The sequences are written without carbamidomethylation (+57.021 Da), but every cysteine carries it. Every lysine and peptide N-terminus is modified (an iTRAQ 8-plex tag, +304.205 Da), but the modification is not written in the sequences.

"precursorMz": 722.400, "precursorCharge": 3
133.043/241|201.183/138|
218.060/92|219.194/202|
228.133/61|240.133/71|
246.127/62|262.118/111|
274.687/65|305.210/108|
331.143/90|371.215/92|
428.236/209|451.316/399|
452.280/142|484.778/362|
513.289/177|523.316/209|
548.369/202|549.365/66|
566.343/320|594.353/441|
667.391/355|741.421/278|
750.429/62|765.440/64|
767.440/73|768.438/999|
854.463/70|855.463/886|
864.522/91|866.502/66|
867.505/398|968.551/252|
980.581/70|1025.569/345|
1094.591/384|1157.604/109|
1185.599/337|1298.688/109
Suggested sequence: FAAFNIGCLVTTDK
Confidence: firm
Modifications: only the fixed ones
Formula: C84[13C]14H157N23[15N]2O27S
Calculated mass: 2164.1812 Da
Intensity explained: 73%
Organism: Phaeodactylum tricornutum
Observed mass: 2164.178 Da
Fragment ions:
- immonium C(cam), 133.04
- int. GC, 218.06
- int. NI, 228.13
- int. FN, 262.12
- whole tag, 305.21
- int. IGC, 331.14
- y1, 451.32
- b1, 452.28
- b2, 523.32
- y2, 566.34
- b3, 594.35
- y3, 667.39
- b4, 741.42
- y4-H2O, 750.43
- y4, 768.44
- b5, 855.46
- y5, 867.51
- b6, 968.55
- y6, 980.58
- b7, 1025.57
- a8, 1157.60
- b8, 1185.60
- b9, 1298.69

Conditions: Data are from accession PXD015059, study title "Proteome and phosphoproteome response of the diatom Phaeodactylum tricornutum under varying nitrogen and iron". The specimen is from Phaeodactylum tricornutum. Experimental condition: material: cells. Protease used: trypsin. These spectra were measured on LTQ Orbitrap Velos.